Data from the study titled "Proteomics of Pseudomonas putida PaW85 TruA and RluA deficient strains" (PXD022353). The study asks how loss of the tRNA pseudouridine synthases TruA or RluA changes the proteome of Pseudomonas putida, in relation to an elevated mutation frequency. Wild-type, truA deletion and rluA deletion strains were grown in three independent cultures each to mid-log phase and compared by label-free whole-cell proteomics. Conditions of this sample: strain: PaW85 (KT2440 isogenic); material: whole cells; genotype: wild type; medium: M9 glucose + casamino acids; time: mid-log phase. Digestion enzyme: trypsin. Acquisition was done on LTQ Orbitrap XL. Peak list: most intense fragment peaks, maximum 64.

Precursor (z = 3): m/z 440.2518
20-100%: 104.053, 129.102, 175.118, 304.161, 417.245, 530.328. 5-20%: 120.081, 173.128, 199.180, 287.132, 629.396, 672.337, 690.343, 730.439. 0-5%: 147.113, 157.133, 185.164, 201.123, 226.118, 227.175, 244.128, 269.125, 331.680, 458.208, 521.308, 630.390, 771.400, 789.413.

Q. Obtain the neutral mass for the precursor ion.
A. It comes to 1317.734 Da, via (m/z − 1.00728) × 3.

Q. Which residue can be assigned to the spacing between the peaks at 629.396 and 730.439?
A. Difference 101.043, in line with threonine (T) (residue mass 101.048).

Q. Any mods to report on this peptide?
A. Modifications to report: none.

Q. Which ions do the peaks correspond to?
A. 530.33 y4 | 417.25 y3 | 175.12 y1 | 304.16 y2 | 104.05 immonium M | 629.40 y5 | 173.13 internal-TV-CO | 199.18 internal-LI-CO | 672.34 b6-H2O | 690.34 b6 | 730.44 y6 | 287.13 y2-NH3 | 458.21 b4-H2O | 789.41 b7 | 244.13 internal-DK | 771.40 b7-H2O | 227.18 internal-LI | 201.12 internal-TV

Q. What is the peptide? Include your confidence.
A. MDKTITVLIER
How sure: 0.99

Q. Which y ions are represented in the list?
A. y1, y2, y3, y4, y5 and y6.